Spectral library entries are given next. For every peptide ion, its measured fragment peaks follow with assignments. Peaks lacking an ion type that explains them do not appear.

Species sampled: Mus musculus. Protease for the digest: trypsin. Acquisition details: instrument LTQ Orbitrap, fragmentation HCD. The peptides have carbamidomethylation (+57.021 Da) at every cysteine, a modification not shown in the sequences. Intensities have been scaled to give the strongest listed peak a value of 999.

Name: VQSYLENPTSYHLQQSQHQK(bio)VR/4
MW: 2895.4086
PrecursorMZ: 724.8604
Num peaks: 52
110.071 161 imm(H)
136.076 460 imm(Y)
175.119 240 y(1)
198.087 73 int QS-H2O
200.139 81 a(2)
211.108 368 b(2)-NH3
215.139 127 int LE-CO
216.098 109 int QS
223.108 760 int SY-CO
226.082 100 int EN-H2O
228.134 616 b(2)
243.134 238 int LE
244.093 77 int EN
249.160 240 int YL-CO
251.103 578 int SY
251.150 78 int HL
274.187 136 y(2)
277.155 113 int YL
297.155 123 b(3)-H2O
315.166 134 b(3)
357.176 108 int LEN
364.186 170 int SYL
447.246 102 y(5)^2+
586.260 100 int PTSYH
628.360 218 y(3)
674.334 129 y(9)-NH3^2+
688.345 353 y(15)^3+
699.350 84 int PTSYHL
739.388 232 y(10)^2+
756.419 372 y(4)
807.917 349 y(11)^2+
889.449 186 y(12)^2+
893.478 362 y(5)
932.965 281 y(13)^2+
933.467 350 y(13)^2+ M+1
974.984 67 y(14)-NH3^2+
983.488 176 y(14)^2+
1021.536 124 y(6)
1023.011 125 y(15)-H2O^2+
1023.508 207 y(15)-NH3^2+
1032.016 999 y(15)^2+
1080.525 95 y(16)-NH3^2+
1089.036 324 y(16)^2+
1108.567 255 y(7)
1144.555 88 y(17)-H2O^2+
1153.558 220 y(17)^2+
1210.099 100 y(18)^2+
1236.627 307 y(8)
1364.685 363 y(9)
1477.770 243 y(10)
1614.832 101 y(11)
1615.828 111 y(11) M+1
Assignment confidence: probable

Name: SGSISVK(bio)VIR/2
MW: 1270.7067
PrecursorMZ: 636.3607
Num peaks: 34
117.066 14 a(2)
127.050 13 b(2)-H2O
145.061 61 b(2)
173.128 100 int SI-CO
175.119 163 y(1)
201.123 49 int SI
204.098 24 a(3)
214.082 107 b(3)-H2O
232.093 181 b(3)
270.145 19 int SIS-H2O
288.156 13 int SIS
288.203 106 y(2)
317.182 39 a(4)
327.166 48 b(4)-H2O
345.177 16 b(4)
387.271 160 y(3)
414.198 21 b(5)-H2O
420.759 28 y(5)^2+
426.254 18 int VK(bio)-CO
454.248 27 int VK(bio)
464.275 42 y(6)^2+
520.817 25 y(7)^2+
523.271 16 int SVK(bio)-H2O
541.280 60 int SVK(bio)
555.329 40 y(8)-H2O^2+
567.331 16 int K(bio)VI
640.349 22 int SVK(bio)V
724.416 21 y(4)-NH3
741.444 386 y(4)
840.512 259 y(5)
909.533 22 y(6)-H2O
927.543 999 y(6)
1040.628 104 y(7)
1127.661 36 y(8)
Assignment confidence: probable

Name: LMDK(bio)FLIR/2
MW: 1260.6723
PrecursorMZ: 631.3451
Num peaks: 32
120.081 28 imm(F)
158.093 17 y(1)-NH3
175.119 326 y(1)
217.137 426 a(2)
245.132 60 b(2)
247.075 20 int MD
271.177 31 y(2)-NH3
288.203 242 y(2)
360.156 43 b(3)
401.287 253 y(3)
451.768 59 y(5)^2+
470.206 54 int DK(bio)
474.254 19 int K(bio)F-CO
502.247 18 int K(bio)F
509.281 46 y(6)^2+
548.355 373 y(4)
565.795 18 y(7)-H2O^2+
574.801 119 y(7)^2+
601.247 74 int MDK(bio)
615.330 30 int K(bio)FL
617.274 95 int DK(bio)F
714.332 39 b(4)
730.360 24 int DK(bio)FL
748.318 26 int MDK(bio)F
833.404 21 a(5)
861.398 41 b(5)
902.527 338 y(5)
974.482 25 b(6)
999.541 24 y(6)-H2O
1000.532 27 y(6)-NH3
1017.554 999 y(6)
1148.595 418 y(7)
Assignment confidence: probable

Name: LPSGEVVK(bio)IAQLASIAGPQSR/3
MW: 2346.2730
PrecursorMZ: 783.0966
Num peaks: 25
175.119 117 y(1)
185.128 141 int IA
200.103 106 int AQ
201.122 86 int SI
470.234 121 y(4)-NH3
487.264 345 y(4)
518.778 940 b(8)^2+
544.284 999 y(5)
575.318 155 b(9)^2+
583.309 129 b(6)
610.834 115 b(10)^2+
615.321 905 y(6)
674.875 115 b(11)^2+
682.377 411 b(7)
728.405 205 y(7)
731.405 117 b(12)^2+
731.913 125 b(12)^2+ M+1
815.435 772 y(8)
886.469 725 y(9)
999.556 173 y(10)
1036.549 373 b(8)
1127.617 179 y(11)
1149.631 121 b(9)
1198.660 168 y(12)
1348.728 125 b(11)
Assignment confidence: probable